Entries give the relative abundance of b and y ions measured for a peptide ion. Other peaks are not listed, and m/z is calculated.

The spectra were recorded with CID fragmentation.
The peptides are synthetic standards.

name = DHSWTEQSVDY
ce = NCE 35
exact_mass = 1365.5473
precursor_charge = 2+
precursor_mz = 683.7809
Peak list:
253.093   1.0 "b2"
297.108   58.0 "y2"
340.125   1.0 "b3"
396.177   3.0 "y3"
442.680   2.0 "b7 2+"
483.209   15.0 "y4"
486.196   9.0 "b8 2+"
526.204   31.0 "b4"
535.731   14.0 "b9 2+"
593.244   75.0 "b10 2+"
611.267   12.0 "y5"
627.252   12.0 "b5"
740.310   6.0 "y6"
756.295   19.0 "b6"
841.357   5.0 "y7"
884.353   42.0 "b7"
971.385   14.0 "b8"
1027.437   2.0 "y8"
1070.454   100.0 "b9"
1185.481   29.0 "b10"

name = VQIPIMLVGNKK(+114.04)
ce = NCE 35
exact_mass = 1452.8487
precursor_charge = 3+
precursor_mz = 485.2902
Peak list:
228.134   25.0 "b2"
280.661   1.0 "y4 2+"
330.195   26.0 "y5 2+"
341.218   15.0 "b3"
386.737   15.0 "y6 2+"
389.251   3.0 "y2"
438.271   3.0 "b4"
452.258   11.0 "y7 2+"
503.294   12.0 "y3"
551.355   17.0 "b5"
557.326   63.0 "y9 2+"
560.315   90.0 "y4"
597.357   2.0 "b11 2+"
613.868   100.0 "y10 2+"
659.383   28.0 "y5"
677.897   11.0 "y11 2+"
682.396   36.0 "b6"
772.468   6.0 "y6"
795.480   37.0 "b7"

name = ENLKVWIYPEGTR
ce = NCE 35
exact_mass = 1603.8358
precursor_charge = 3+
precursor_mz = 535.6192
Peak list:
175.119   1.0 "y1"
243.140   3.0 "b4 2+"
244.093   3.0 "b2"
280.145   48.0 "y5 2+"
333.188   4.0 "y3"
361.677   33.0 "y6 2+"
418.219   3.0 "y7 2+"
442.255   6.0 "b7 2+"
462.231   7.0 "y4"
485.272   4.0 "b4"
511.259   8.0 "y8 2+"
523.787   36.0 "b8 2+"
559.283   100.0 "y5"
560.793   6.0 "y9 2+"
572.313   2.0 "b9 2+"
584.340   1.0 "b5"
636.835   2.0 "b10 2+"
665.346   1.0 "b11 2+"
681.382   22.0 "y11 2+"
722.347   24.0 "y6"
738.404   1.0 "y12 2+"
835.431   3.0 "y7"
883.504   4.0 "b7"
1046.567   3.0 "b8"

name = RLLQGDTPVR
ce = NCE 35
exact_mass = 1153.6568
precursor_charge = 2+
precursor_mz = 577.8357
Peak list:
175.119   8.0 "y1"
270.192   33.0 "b2"
294.161   3.0 "y5 2+"
322.672   2.0 "y6 2+"
342.195   1.0 "b6 2+"
383.277   17.0 "b3"
386.701   7.0 "y7 2+"
441.246   2.0 "b8 2+"
443.243   5.0 "y8 2+"
472.288   3.0 "y4"
490.780   3.0 "b9 2+"
499.785   1.0 "y9 2+"
511.335   7.0 "b4"
568.357   65.0 "b5"
587.315   2.0 "y5"
772.395   100.0 "y7"
885.479   57.0 "y8"
980.552   23.0 "b9"
998.563   8.0 "y9"

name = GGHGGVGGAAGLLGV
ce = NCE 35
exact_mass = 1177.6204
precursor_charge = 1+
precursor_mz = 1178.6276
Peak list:
465.220   3.0 "b6"
522.242   5.0 "b7"
579.263   3.0 "b8"
650.300   11.0 "b9"
714.414   5.0 "y9"
721.338   20.0 "b10"
778.359   10.0 "b11"
870.504   2.0 "y11"
891.443   53.0 "b12"
927.526   14.0 "y12"
1004.527   100.0 "b13"
1061.549   33.0 "b14"
1064.585   38.0 "y13"

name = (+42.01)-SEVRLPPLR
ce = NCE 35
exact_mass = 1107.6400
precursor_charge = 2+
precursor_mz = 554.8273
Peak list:
175.119   8.0 "y1"
259.092   2.0 "b2"
358.161   3.0 "b3"
362.703   2.0 "b6 2+"
376.250   1.0 "y6 2+"
385.256   3.0 "y3"
425.785   100.0 "y7 2+"
482.309   34.0 "y4"
514.262   14.0 "b4"
595.393   19.0 "y5"
627.346   15.0 "b5"
724.399   2.0 "b6"
934.536   21.0 "b8"